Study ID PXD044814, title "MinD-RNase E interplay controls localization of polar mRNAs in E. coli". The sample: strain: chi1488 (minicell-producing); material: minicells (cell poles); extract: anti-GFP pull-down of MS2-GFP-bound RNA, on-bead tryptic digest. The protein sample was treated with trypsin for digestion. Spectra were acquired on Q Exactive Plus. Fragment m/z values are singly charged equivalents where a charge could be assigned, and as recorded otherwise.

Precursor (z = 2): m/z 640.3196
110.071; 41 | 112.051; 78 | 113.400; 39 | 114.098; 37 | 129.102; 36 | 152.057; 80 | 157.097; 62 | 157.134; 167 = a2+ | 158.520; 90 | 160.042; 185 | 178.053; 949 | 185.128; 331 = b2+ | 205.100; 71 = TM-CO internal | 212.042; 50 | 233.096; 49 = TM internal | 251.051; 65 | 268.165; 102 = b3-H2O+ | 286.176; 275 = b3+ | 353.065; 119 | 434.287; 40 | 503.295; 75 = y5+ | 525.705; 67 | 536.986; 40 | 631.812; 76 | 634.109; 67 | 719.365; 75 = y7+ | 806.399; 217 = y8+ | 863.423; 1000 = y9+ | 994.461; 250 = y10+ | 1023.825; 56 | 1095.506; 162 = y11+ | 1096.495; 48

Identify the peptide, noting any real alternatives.
IATMGSTDAASVR, probability 99%

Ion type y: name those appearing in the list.
y5, y7, y8, y9, y10 and y11.

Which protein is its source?
Uncharacterized lipoprotein YgeR (ygeR, Q46798), residues 212 to 224.